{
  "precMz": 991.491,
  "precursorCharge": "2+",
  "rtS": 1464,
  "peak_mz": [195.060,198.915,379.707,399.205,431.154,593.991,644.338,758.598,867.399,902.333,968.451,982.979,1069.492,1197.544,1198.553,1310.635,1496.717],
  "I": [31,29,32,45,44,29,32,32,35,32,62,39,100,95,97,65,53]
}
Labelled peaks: 1069.492 y9 | 1198.553 y10 isotope | 1197.544 y10 | 1310.635 y11 | 968.451 y8 | 1496.717 y12 | 399.205 y3 | 431.154 internal DEW | 982.979 p-NH3^2 | 867.399 y7
Candidate peptides:
1. KIDEWLQTTTETHHSR - high
Mods: none; Chemical formula: C85H132N26O29; Theoretical neutral mass: 1980.9654 Da; Bond coverage: 7 of 15; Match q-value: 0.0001; Protein's organism: Aspergillus brasiliensis; Precursor neutral mass: 1980.967 Da; Order taken from the database: K1-E4, T10-H13, H14-R16

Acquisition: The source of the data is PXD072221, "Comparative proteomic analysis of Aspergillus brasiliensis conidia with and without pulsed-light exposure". Species of origin: Aspergillus brasiliensis CBS 101740. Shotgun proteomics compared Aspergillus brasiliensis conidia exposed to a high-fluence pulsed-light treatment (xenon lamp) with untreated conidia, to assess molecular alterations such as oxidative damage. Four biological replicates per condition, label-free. The sample: strain: CBS 101740; material: conidia; treatment: untreated control; dose: 0 J/cm2. Digest: trypsin. For these measurements the instrument was Q Exactive HF.